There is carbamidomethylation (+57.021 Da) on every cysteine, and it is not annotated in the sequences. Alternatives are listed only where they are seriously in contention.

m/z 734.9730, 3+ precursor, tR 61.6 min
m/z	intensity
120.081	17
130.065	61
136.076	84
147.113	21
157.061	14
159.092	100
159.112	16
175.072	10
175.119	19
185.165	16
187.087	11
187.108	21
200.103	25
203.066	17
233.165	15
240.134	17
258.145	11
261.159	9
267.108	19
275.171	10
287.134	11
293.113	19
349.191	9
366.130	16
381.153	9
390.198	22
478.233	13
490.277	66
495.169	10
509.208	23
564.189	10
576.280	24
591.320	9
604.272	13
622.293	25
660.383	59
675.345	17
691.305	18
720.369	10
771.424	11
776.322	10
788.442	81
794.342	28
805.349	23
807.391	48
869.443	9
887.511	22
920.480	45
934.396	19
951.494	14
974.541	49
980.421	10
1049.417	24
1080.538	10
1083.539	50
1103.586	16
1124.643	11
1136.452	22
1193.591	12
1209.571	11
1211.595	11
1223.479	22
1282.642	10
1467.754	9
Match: EHNQLN[+0.9840]GWSSDENDWNEK (95%)
Modifications: deamidation on N6 | Formula: C92H127N27O37 | Theoretical neutral mass: 2201.8886 Da | Matched intensity: 29% | Backbone bonds with an ion: 14 of 17 | Protein match: Transmembrane glycoprotein NMB (GPNMB, Q14956) | Taxon: Homo sapiens
Peak identities: y1 (147.113); y3 (390.198); y4 (576.280); y5 (691.305); y6 (805.349); y7 (934.396); y8 (1049.417); y9 (1136.452); y10 (1223.479); b2 (267.108); b3 (381.153); b4 (509.208); b5 (622.293); b7 (794.342); b8 (980.421); y2-H2O (258.145); y3-NH3 2+ (187.087); Imm-W (159.092)

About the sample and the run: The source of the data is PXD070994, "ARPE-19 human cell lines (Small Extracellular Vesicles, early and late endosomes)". The material is from Homo sapiens. Recorded for this sample: strain: ARPE-19; material: late endosomes; genotype: wild type. The digest was prepared with trypsin. The measurements were made on Q Exactive HF.